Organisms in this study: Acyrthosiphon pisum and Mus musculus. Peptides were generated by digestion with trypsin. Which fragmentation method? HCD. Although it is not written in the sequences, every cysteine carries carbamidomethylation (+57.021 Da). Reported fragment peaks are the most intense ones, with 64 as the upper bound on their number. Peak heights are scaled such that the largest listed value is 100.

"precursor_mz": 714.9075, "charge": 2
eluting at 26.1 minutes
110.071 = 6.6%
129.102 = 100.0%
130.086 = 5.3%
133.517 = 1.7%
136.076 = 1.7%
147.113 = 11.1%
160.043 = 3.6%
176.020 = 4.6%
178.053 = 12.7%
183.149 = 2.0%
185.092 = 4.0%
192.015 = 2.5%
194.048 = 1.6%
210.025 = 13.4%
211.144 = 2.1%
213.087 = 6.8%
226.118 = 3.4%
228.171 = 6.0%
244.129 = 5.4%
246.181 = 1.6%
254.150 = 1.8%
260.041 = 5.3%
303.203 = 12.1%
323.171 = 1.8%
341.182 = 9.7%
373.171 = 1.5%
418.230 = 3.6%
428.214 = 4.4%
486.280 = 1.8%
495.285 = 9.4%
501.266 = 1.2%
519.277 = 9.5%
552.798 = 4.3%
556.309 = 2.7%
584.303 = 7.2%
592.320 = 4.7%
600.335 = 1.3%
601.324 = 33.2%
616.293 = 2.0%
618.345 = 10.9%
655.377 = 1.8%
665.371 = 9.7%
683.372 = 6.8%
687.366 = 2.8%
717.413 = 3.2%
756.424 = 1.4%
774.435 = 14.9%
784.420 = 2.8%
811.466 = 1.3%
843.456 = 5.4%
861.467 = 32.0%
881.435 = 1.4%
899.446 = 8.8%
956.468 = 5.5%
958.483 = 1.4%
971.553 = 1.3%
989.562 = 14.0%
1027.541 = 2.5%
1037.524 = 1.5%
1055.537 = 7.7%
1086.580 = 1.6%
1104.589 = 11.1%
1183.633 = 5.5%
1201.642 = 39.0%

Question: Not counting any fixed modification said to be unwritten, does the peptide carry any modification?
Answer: No modifications to list.

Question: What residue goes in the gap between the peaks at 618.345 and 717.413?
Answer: The residue mass of valine (V) is 99.068, which matches the gap of 99.068.

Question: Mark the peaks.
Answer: y1+ +K at 147.113 | y2+ +V at 246.181 | y3+ +G at 303.203 | y4+ +D at 418.230 | y5+ +T at 519.277 | y6+ +V at 618.345 | y7+ +V at 717.413 | y8+ +G at 774.435 | y9+ +S at 861.467 | y10+ +K at 989.562 | y10++ at 495.285 | y11+ +D at 1104.589 | y11++ at 552.798 | y12+ +P at 1201.642 | y12++ at 601.324 | y13++ +K at 665.371 | b2+ +VK at 228.171 | b6+ at 655.377 | b8+ +GV at 811.466 | b12+ at 1183.633 | b12++ at 592.320 | y1-H2O+ at 129.102 | y1-NH3+ at 130.086 | y5-H2O+ at 501.266 | y6-H2O+ at 600.335 | y8-H2O+ at 756.424 | y9-H2O+ at 843.456 | y10-H2O+ at 971.553 | y10-H2O++ at 486.280 | y11-H2O+ at 1086.580 | b2-NH3+ at 211.144 | int. PD-CO at 185.092 | int. PD at 213.087 | int. DK at 244.129 | int. KPD at 341.182 | int. VTDG at 373.171 | int. PDKS at 428.214 | int. PDKSGV at 584.303

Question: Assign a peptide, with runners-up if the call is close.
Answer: VKPDKSGVVTDGVK (confidence 99%)

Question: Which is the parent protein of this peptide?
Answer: Electron transfer flavoprotein subunit beta (Etfb, Q9DCW4, Mus musculus), residues 22 to 35 (not unique: other genes encoding it, 3).

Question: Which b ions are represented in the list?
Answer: b2, b6, b8 and b12.

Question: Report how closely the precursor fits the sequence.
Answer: Theoretical m/z = 714.9065, thus error = +1.4 ppm.